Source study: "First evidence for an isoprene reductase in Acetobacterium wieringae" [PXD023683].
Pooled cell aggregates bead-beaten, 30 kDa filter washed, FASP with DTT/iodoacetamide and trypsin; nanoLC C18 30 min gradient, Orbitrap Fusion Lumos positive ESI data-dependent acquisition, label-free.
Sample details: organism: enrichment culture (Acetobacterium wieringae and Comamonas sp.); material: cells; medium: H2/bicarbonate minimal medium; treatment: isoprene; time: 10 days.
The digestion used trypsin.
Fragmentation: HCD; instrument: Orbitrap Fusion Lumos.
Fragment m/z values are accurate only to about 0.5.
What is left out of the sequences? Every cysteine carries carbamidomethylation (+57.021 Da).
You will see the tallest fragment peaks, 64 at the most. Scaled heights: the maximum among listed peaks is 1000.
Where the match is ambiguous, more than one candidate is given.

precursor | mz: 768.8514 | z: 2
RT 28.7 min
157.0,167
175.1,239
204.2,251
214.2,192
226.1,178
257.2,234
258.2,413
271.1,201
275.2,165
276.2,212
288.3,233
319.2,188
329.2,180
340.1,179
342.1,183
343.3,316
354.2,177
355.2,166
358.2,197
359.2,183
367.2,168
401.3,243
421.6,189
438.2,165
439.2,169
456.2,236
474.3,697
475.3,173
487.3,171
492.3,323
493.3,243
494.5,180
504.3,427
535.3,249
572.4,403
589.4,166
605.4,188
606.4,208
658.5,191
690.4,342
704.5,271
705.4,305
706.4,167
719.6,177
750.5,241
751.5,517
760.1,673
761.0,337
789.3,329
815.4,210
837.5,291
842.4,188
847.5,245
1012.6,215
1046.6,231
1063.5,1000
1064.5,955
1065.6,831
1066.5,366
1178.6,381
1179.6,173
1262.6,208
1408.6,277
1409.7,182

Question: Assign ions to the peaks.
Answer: {"y2-H2O+": 257.2, "y2-NH3+": 258.2, "y2+": 275.2, "b3-NH3+": 342.1, "b3+": 359.2, "b4-H2O+": 456.2, "b4+": 474.3, "b4+ isotope": 475.3, "y4-NH3+": 487.3, "y4+": 504.3, "y5+": 690.4, "precursor-H2O++": 760.1, "y6+": 837.5, "b7+": 847.5, "y8-NH3+": 1046.6, "y8+": 1063.5, "y9+": 1178.6, "y9+ isotope": 1179.6, "b10+": 1262.6, "y11+": 1408.6, "y11+ isotope": 1409.7}

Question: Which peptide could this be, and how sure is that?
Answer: KTEDPEFWNDQK
Confidence: secure